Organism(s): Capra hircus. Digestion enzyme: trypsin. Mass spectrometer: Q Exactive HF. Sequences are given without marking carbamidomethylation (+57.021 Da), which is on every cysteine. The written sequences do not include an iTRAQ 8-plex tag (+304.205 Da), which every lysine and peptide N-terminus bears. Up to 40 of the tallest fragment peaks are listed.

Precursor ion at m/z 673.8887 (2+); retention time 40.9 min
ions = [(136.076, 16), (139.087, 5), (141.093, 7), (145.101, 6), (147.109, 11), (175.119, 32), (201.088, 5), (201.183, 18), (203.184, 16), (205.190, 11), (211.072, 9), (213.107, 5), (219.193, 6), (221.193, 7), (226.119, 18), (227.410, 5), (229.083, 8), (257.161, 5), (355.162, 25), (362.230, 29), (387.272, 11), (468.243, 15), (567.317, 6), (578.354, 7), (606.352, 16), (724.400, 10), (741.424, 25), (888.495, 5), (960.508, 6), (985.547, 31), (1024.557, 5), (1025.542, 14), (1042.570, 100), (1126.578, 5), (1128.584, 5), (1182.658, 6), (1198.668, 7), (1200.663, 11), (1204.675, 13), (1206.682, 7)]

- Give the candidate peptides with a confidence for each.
  #1 GPFPQELVR - 99%

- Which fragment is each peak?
  175.119 is y1, 257.161 is y2-NH3, 355.162 is internal-PQE, 362.230 is b1, 387.272 is y3, 468.243 is internal-PQEL, 567.317 is internal-PQELV, 578.354 is a3, 606.352 is b3, 724.400 is y6-NH3, 741.424 is y6, 888.495 is y7, 960.508 is b6, 985.547 is y8